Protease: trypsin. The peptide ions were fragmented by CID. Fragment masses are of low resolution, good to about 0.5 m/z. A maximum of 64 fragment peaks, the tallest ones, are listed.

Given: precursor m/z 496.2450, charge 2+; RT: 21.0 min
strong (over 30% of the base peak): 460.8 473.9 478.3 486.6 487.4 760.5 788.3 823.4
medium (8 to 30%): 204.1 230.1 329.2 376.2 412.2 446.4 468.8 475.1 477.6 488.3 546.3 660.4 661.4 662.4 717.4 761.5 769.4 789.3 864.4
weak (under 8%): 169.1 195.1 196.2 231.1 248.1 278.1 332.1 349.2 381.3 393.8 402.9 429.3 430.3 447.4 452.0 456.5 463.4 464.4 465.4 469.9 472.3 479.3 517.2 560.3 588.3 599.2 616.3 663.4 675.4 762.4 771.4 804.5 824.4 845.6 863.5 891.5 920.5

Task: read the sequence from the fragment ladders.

The precursor has m/z 496.2450 and charge 2+, which gives a neutral mass of 990.475 Da.

Beginning at water plus a proton (19.018), read the y ions from the C-terminus:
y2 204.1: +185.1 = a gap, perhaps A + N, or G + K/Q
y4 376.2: +172.1 = a gap, perhaps A + T, or D + G
y5 475.1: +98.9 = V
y6 546.3: +71.2 = A
y7 660.4: +114.1 = N
y8 823.4: +163.0 = Y
y9 920.5: +97.1 = P
Subtract the last y ion from the whole peptide (MH+): 71.0 = A

b series from the N-terminal end, starting value H+ (1.007):
b2 169.1: +168.1 = a gap, perhaps A + P
b3 332.1: +163.0 = Y
b4 446.4: +114.3 = N
b5 517.2: +70.8 = A
b6 616.3: +99.1 = V
b8 788.3: +172.0 = a gap, perhaps A + T, or D + G
From the final b ion to the full peptide (MH+, water subtracted): 185.2 = a gap, perhaps A + N, or G + K/Q

Together the steps give APYNAV[172.0][185.1], with each open stretch written as its mass.

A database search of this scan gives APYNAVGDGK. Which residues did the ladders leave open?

- GD: calculated 172.048, observed 172.0
- GK: calculated 185.116, observed 185.1
Whole peptide: calculated 990.477 Da, measured 990.475.

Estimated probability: 0.99
Ions assigned:
b2	169.1
y2	204.1
b3	332.1
y4	376.2
y8^2	412.2
b4-17	429.3
b4	446.4
y9^2	460.8
y5	475.1
b5	517.2
y6	546.3
a6	588.3
b6-17	599.2
b6	616.3
y7	660.4
b8-17	771.4
b8	788.3
b8 iso1	789.3
y8	823.4
y8 iso1	824.4
y9	920.5